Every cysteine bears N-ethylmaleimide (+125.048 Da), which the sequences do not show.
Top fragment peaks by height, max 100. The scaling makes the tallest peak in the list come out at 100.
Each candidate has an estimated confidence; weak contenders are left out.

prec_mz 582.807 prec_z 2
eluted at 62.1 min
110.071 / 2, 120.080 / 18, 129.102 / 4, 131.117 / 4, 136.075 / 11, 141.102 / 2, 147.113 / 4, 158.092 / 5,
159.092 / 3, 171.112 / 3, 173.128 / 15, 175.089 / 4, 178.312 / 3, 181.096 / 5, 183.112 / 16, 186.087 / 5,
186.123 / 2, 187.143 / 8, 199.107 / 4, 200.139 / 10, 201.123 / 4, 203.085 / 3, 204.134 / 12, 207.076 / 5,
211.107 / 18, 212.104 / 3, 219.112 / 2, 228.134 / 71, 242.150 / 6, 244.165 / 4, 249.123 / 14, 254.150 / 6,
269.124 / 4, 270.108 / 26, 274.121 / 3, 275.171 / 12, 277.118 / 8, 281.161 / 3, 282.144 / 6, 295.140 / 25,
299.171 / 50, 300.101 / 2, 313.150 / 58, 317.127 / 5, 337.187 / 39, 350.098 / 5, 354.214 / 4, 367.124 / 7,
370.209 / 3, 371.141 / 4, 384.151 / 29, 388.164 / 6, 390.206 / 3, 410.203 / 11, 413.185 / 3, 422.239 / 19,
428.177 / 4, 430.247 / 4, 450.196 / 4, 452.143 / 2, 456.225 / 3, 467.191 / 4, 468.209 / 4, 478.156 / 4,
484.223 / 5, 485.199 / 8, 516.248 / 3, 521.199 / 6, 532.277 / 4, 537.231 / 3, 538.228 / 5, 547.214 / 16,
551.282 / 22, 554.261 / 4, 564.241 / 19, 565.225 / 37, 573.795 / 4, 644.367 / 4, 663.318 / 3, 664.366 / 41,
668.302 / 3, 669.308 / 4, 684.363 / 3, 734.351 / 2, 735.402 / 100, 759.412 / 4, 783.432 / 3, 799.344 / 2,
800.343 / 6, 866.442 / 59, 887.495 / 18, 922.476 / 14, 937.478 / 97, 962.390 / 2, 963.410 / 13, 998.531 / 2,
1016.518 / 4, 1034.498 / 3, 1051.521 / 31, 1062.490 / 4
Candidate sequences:
1. LNAMALEFAGK, almost certain
Matched intensity: 54%
Bond coverage: 10 of 10
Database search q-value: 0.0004
Precursor neutral mass: 1163.599 Da
Assignments: immonium F 120.080, y_1-H2O 129.102, y_1 147.113, internal NA-CO 158.092, internal AM-CO 175.089, internal NA 186.087, y_2-H2O 186.123, a_2 200.139, internal AM 203.085, y_2 204.134, b_2-NH3 211.107, internal FA 219.112, b_2 228.134, internal EF-CO 249.123, internal AMA 274.121, y_3 275.171, internal EF 277.118, b_3-H2O 281.161, b_3-NH3 282.144, b_3 299.171, internal NAM 317.127, internal NAMA 388.164, b_4-NH3 413.185, y_4 422.239, b_5-NH3 484.223, y_5 551.282, p-H2O++ 573.795, y_6 664.366, y_7 735.402, y_8 866.442, y_9 937.478, y_10-NH3 1034.498, y_10 1051.521

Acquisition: The study covers Yarrowia lipolytica and Rhodotorula toruloides. Recorded for this sample: strain: IFO0880; material: cells; method: label-free data-dependent acquisition, Orbitrap Fusion Lumos. Digest: trypsin. Fragmentation: HCD.